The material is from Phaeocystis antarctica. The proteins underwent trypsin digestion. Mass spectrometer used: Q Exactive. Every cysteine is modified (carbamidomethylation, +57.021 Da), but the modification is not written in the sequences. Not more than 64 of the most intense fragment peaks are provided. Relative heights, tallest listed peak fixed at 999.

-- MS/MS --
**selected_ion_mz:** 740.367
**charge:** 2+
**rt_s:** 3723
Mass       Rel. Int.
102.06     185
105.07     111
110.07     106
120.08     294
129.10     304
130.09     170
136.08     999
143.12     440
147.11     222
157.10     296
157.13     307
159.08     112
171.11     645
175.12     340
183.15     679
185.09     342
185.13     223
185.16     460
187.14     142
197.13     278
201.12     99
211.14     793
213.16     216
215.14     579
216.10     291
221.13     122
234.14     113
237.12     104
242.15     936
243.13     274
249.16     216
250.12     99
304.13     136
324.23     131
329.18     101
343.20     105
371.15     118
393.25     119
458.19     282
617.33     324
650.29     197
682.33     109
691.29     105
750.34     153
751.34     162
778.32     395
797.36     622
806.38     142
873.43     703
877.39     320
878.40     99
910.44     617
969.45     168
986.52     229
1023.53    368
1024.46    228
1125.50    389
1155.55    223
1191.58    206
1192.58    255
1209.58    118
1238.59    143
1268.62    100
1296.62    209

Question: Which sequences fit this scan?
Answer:
1. GLAITFVSNDEDAK: 99%

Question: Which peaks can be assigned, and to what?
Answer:
mz,ion
147.11,y1
691.29,y6
778.32,y7
877.39,y8
1024.46,y9
1125.50,y10
1238.59,y11
171.11,b2
242.15,b3
129.10,y1-H2O
130.09,y1-NH3
201.12,y2-NH3
143.12,a2
102.06,immonium E
120.08,immonium F